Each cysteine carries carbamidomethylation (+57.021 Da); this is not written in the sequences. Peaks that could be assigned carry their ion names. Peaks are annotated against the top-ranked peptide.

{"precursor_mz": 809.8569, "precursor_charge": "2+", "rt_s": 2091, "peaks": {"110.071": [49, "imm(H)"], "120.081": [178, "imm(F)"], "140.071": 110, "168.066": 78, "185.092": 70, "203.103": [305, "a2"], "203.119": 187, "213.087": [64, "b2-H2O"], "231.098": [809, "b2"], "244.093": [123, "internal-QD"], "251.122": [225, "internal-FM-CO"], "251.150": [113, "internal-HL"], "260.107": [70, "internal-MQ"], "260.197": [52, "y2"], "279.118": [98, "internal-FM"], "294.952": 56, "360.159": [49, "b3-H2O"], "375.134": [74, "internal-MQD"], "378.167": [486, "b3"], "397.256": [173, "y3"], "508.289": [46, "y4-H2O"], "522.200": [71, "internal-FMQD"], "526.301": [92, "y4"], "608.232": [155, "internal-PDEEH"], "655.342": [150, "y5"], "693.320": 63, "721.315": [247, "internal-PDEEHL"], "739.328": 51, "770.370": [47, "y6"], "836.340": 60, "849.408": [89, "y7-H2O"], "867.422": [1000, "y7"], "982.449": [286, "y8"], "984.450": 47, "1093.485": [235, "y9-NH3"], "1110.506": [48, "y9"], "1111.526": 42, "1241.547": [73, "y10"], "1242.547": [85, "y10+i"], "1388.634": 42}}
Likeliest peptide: TEFMQDPDEEHLK
Match probability: 99%
Other contenders: none close
Mods: none | Molecular formula: C69H103N17O26S | Error: +0.7 ppm | Protein's organism: Homo sapiens | Measured neutral mass: 1617.699 Da

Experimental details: Biological source: Homo sapiens. Fragmentation used: HCD.